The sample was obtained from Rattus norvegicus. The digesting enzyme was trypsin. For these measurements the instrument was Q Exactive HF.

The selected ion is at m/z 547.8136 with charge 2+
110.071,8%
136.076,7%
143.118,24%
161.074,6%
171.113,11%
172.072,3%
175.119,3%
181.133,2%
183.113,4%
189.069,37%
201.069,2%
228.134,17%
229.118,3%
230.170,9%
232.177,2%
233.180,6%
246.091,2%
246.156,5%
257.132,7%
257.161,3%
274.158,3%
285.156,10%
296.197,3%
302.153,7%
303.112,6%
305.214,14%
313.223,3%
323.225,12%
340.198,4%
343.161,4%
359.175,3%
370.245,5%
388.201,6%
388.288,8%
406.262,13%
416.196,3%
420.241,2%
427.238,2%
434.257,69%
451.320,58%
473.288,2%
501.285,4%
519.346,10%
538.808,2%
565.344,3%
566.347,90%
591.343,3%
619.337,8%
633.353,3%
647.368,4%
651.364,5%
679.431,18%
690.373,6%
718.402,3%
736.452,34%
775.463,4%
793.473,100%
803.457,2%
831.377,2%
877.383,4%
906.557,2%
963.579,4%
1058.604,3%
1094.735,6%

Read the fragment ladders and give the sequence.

In neutral form, the 2+ precursor at m/z 547.8136 has a mass of 1093.613 Da.

y series read C-terminus first; origin at water plus a proton (19.018):
y1 451.320: +432.302 = K(+304.21)
y2 566.347: +115.027 = D
y3 679.431: +113.084 = L/I
y4 736.452: +57.021 = G
y5 793.473: +57.021 = G
y6 906.557: +113.084 = L/I
y7 963.579: +57.022 = G
Subtract the last y ion from the whole peptide (MH+): 131.04 = M

b series, N-terminal residue first, counted from a proton (1.007):
b2 189.069: +188.062 = a gap consistent with G + M, or S + T
b3 302.153: +113.084 = L/I
b4 359.175: +57.022 = G
b5 416.196: +57.021 = G
Final b -> MH+ less water: 660.41 = a gap (residues unknown)

Result: MGIGGLDK(tmtpro), 1093.613 Da (calculated). The steps do not tell L from I, so the letters chosen there are not shown by the ladders.

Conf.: almost certain, 99%
Assignments: GI-CO internal = 143.118, a2+ = 161.074, GI internal = 171.113, b2+ = 189.069, GIG internal = 228.134, LD internal = 229.118, a3+ = 274.158, GIGG internal = 285.156, b3+ = 302.153, tag ion = 305.214, GGLD internal = 343.161, b4+ = 359.175, a5+ = 388.201, b5+ = 416.196, y1+ = 451.320, y7-H2O++ = 473.288, p-H2O++ = 538.808, y2+ = 566.347, y3+ = 679.431, y4+ = 736.452, y5-H2O+ = 775.463, y5+ = 793.473, y6+ = 906.557, y7+ = 963.579